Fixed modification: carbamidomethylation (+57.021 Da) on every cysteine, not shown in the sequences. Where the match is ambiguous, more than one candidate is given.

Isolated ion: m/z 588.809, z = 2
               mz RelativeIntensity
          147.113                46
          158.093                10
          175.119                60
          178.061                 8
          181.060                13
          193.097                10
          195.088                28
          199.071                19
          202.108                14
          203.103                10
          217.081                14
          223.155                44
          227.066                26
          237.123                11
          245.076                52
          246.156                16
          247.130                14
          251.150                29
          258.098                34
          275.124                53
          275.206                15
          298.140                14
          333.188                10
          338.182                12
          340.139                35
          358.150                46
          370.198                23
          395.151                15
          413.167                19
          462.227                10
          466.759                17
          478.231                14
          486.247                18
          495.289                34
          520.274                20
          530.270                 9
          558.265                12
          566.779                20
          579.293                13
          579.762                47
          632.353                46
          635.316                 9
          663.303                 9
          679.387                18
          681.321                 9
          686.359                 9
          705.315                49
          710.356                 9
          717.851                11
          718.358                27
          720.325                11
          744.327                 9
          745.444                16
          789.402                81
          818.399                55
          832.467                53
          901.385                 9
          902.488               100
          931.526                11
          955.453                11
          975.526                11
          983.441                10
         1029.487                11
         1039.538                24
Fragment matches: 158.093: y1-NH3 | 175.119: y1 | 247.130: a2 | 275.124: b2 | 370.198: b3-H2O | 520.274: y9++ | 718.358: y6 | 789.402: y7 | 902.488: y8 | 1039.538: y9
Proposed sequence: HHIANANLMR - 99%
PTMs: none; Monoisotopic mass: 1175.5982 Da; Intensity explained: 27%; Backbone bonds with an ion: 5 of 9; Taxon: Homo sapiens

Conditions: The sample originates from Homo sapiens. The study asks how loss of the E3 ubiquitin ligase TRAF7, mutated in meningioma, rewires the proteome of primary meningeal cells. These shotgun proteome runs likely compare TRAF7 knockdown (shTRAF7) with GFP control knockdown (shGFP), in triplicate. Proteins were proteolysed with trypsin. Measured on Q Exactive HF.